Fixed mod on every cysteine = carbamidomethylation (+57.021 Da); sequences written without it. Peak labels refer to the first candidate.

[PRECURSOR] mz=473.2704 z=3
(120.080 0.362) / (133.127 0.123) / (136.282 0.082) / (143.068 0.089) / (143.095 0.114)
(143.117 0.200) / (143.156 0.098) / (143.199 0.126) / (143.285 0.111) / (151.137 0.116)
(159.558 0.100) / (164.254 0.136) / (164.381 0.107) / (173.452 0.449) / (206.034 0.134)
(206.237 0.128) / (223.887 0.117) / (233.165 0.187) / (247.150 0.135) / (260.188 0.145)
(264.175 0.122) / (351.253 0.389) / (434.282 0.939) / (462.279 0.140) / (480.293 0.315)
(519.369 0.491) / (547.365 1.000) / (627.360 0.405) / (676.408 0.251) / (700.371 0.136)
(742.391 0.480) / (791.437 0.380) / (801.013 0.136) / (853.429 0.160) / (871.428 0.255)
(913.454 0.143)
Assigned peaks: 151.137 y1 +K(+4); 351.253 y3 +SL; 480.293 y4 +E; 627.360 y5 +F; 742.391 y6 +D; 871.428 y7 +E; 264.175 b2 +TR(+6); 434.282 b4 +LG; 547.365 b5 +L; 676.408 b6 +E; 791.437 b7 +D; 133.127 y1-H2O; 462.279 y4-H2O; 853.429 y7-H2O; 247.150 b2-NH3; 519.369 a5; 120.080 imm F
Rank 1: TR(+6)LGLEDFESLK(+4)
Certainty: 99%
Modifications: a heavy SILAC label on R2 and a SILAC label on K12 | Calculated mass: 1416.7858 Da | Precursor mass error: +2.5 ppm | Backbone bonds with an ion: 8 of 11 | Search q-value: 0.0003 | Organism: Homo sapiens | Residues the ladder does not order: T1-R2, L3-G4, S10-L11

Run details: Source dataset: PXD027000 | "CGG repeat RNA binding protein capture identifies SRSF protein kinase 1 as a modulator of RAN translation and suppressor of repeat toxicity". The sample comes from Homo sapiens. Conditions of this sample: strain: HEK293T; material: cells; extract: FLAG pull-down of PP7-tagged RNA. Proteins were subjected to digestion with trypsin. Fragmentation: HCD; instrument: Orbitrap Fusion.